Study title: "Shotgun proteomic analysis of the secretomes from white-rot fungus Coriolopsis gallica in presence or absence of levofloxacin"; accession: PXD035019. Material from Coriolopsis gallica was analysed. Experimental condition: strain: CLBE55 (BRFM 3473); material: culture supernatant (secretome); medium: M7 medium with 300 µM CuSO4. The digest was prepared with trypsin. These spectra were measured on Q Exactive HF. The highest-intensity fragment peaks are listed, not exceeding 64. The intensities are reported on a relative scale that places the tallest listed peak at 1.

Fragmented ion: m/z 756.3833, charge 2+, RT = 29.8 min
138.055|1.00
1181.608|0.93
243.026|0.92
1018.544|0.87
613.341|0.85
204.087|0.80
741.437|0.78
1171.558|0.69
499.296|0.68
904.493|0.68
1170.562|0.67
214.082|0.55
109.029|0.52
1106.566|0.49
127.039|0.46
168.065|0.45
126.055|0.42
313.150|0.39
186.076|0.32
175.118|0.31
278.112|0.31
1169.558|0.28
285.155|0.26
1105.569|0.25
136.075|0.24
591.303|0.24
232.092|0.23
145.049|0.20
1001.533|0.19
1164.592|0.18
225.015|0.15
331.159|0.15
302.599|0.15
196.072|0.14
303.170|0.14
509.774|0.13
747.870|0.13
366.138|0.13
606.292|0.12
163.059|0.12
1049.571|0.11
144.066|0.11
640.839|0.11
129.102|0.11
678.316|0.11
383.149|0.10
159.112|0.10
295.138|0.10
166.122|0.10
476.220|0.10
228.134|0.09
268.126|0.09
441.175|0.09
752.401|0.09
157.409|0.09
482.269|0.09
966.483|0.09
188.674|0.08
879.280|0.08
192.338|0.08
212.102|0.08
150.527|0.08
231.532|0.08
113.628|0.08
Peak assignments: 175.118 is y1; 303.170 is y2; 499.296 is y4; 613.341 is y5; 741.437 is y6; 904.493 is y7; 1018.544 is y8; 509.774 is y8²⁺; 1181.608 is y9; 591.303 is y9²⁺; 640.839 is y10²⁺; 232.092 is b3; 331.159 is b4; 482.269 is y4-NH3; 1001.533 is y8-NH3; 1164.592 is y9-NH3; 214.082 is b3-H2O; 313.150 is b4-H2O; 476.220 is b5-H2O; 747.870 is precursor-NH3²⁺; 212.102 is int. NP; 228.134 is int. VQ; 278.112 is int. YN; 441.175 is int. YNY; 136.075 is Imm-Y
Likeliest peptide: GSSVYNYKNPVQR [high, 99%]
PTMs: none
Chemical formula: C66H102N20O21
Calculated mass: 1510.7528 Da
Bonds covered: 9 of 12
Protein match: laccase (lcc1, Q9P8G4)
Neutral mass: 1510.752 Da